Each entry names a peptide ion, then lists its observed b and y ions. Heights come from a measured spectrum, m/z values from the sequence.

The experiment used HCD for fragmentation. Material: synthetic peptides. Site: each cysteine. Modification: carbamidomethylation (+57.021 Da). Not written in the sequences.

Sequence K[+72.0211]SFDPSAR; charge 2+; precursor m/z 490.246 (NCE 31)
430.241 → 1000 y4
175.119 → 446 y1
779.368 → 339 y7
692.336 → 299 y6
288.155 → 152 b2
545.268 → 101 y5
333.188 → 89 y3
435.224 → 78 b3
246.156 → 29 y2
273.138 → 21 y5(2+)
550.251 → 19 b4
647.304 → 3 b5

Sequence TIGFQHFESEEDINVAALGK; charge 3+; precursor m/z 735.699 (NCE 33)
215.139 → 1000 b2
147.113 → 239 y1
272.160 → 97 b3
767.346 → 48 b13(2+)
393.248 → 44 y8(2+)
204.134 → 38 y2
419.229 → 25 b4
388.255 → 23 y4

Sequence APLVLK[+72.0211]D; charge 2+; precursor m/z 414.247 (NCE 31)
134.045 → 1000 y1
334.161 → 927 y2
381.250 → 891 b4
282.181 → 718 b3
494.334 → 600 b5
169.097 → 531 b2
694.450 → 487 b6
447.245 → 189 y3
546.313 → 16 y4
347.729 → 7 b6(2+)
756.450 → 6 y6